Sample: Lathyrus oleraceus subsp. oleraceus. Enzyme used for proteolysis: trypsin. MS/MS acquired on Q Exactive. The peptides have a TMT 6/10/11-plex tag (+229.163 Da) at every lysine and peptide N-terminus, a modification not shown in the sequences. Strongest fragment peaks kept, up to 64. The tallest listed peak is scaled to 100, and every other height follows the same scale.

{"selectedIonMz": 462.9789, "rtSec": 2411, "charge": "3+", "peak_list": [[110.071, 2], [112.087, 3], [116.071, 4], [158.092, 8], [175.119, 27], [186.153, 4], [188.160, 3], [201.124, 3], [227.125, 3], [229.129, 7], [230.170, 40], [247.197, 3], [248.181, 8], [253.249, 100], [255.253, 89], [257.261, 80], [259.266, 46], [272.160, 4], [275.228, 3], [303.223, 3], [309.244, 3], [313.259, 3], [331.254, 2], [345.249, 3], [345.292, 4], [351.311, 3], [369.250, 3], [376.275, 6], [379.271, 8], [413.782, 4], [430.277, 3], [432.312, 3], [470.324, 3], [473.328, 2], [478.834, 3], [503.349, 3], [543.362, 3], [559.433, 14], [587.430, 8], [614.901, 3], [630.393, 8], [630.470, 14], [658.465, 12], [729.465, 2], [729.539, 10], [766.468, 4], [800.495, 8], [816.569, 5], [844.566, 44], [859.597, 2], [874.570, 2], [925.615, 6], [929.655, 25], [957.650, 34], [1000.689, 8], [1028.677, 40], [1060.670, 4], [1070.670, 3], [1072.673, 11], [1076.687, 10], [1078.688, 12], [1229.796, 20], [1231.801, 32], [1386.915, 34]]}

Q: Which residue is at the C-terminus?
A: Arginine, written R.

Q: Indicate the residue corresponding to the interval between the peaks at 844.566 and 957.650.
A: gap=113.084; residue=leucine or isoleucine (L/I); residue mass=113.084

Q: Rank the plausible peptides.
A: KAVSLAIAR
Posterior probability: 99%

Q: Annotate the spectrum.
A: y1 (175.119); y4 (430.277); y5 (543.362); y6 (630.393); y7 (729.465); y8 (800.495); b1 (587.430); b2 (658.465); b3^2 (379.271); b4 (844.566); b5 (957.650); y1-17 (158.092); y2-17 (229.129); b4-18^2 (413.782); b5-18^2 (470.324); a1 (559.433); a2 (630.470); a3 (729.539); a4 (816.569); a5 (929.655); prec (1386.915); internal SLA (272.160); internal LAIA (369.250); Imm-R-17 (112.087); cleaved tag (230.170)

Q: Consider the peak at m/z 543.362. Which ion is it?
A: m/z 543.362 is identified as y5, representing the last 5 residues (LAIAR), charge 1+.

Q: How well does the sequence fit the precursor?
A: The mass error is +1.8 ppm, as the calculated m/z is 462.9781.

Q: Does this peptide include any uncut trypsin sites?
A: Cleavage did not occur after K1; the total is 1.